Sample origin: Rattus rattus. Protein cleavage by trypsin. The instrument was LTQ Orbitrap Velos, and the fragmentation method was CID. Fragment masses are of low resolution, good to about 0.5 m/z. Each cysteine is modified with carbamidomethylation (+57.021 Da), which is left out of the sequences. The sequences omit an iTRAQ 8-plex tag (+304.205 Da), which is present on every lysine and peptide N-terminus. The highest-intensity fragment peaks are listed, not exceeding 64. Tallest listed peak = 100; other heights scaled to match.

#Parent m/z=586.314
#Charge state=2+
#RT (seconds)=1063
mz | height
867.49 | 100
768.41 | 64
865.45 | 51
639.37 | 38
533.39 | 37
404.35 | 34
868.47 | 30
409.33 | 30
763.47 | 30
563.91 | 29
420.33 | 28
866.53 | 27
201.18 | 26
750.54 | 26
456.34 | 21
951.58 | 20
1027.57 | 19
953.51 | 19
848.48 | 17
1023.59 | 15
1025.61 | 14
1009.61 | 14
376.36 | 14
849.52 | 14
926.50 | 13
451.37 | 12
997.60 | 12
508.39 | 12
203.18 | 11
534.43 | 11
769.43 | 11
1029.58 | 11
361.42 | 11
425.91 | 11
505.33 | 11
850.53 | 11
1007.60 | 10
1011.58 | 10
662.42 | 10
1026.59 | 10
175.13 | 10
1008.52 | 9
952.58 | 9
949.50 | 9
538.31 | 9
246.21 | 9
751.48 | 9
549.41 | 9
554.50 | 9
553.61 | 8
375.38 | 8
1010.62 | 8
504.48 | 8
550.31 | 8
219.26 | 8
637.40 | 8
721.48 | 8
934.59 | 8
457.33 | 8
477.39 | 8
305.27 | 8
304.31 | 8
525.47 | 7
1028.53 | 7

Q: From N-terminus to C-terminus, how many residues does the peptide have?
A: Peptide length = 7 residues.

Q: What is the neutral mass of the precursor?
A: In daltons, 1170.613, from (m/z − 1.00728) × 2.

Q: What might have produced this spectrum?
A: VETEYAR, confident

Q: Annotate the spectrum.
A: [(768.41, "y6"), (639.37, "y5"), (533.39, "b2"), (404.35, "b1"), (409.33, "y3"), (763.47, "b4"), (376.36, "a1"), (926.50, "b5"), (997.60, "b6"), (534.43, "b2 13C"), (769.43, "y6 13C"), (505.33, "a2"), (175.13, "y1"), (538.31, "y4"), (246.21, "y2")]

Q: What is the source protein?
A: TEA domain transcription factor 3 (Tead3, A0ABK0M1I4, Rattus norvegicus), residues 512 to 518 (other genes whose proteins hold it: 1).

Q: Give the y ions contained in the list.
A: y1, y2, y3, y4, y5 and y6.

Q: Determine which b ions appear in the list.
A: b1, b2, b4, b5 and b6.